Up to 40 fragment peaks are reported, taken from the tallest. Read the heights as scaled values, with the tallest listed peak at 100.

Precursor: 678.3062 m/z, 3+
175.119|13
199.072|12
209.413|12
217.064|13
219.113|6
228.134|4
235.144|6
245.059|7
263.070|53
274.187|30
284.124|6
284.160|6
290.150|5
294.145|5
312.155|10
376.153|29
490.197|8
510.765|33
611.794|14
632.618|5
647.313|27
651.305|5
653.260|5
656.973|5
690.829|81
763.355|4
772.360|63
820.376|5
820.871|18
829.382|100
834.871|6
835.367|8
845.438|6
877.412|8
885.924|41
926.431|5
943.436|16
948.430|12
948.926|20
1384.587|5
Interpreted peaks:
175.12 → y1
199.07 → b2-64
219.11 → int. AF
228.13 → int. LN
245.06 → b2-18
263.07 → b2
274.19 → y2
312.16 → b3-64
376.15 → b3
490.20 → b4
510.77 → y8^2
611.79 → y10^2
647.31 → y11^2
653.26 → b5
656.97 → p-64^3
690.83 → y12^2
763.36 → y13-18^2
772.36 → y13^2
820.38 → y14-18^2
820.87 → y14-17^2
829.38 → y14^2
877.41 → y15-17^2
885.92 → y15^2
943.44 → y16^2
Possible sequences:
1. M[+15.9949]DLNYSASDNAFREEVR 99%
PTMs: oxidation on M1 | Molecular formula: C84H129N25O32S | Precursor mass error: +0.6 ppm | Backbone bonds with an ion: 10 of 16 | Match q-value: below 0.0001 | Protein match: Acyl-CoA dehydrogenase (H16_A1067, Q0KCR3) | Residues: 1-17 | Organism: Cupriavidus necator | Neutral mass: 2031.897 Da | Order not shown by the fragments: S8-D9, N10-E15

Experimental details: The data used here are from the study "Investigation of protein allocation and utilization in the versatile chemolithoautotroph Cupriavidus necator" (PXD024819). The sample material stems from Cupriavidus necator H16. Sample details: strain: H16 (DSM 428); genome: GCA_000009285.2; material: whole cells; setting: chemostat steady state; medium: minimal medium, ammonium limitation (fructose carbon source); dilution rate: 0.20 per hour. The protease used was trypsin. Instrument = Q Exactive HF; fragmentation = HCD.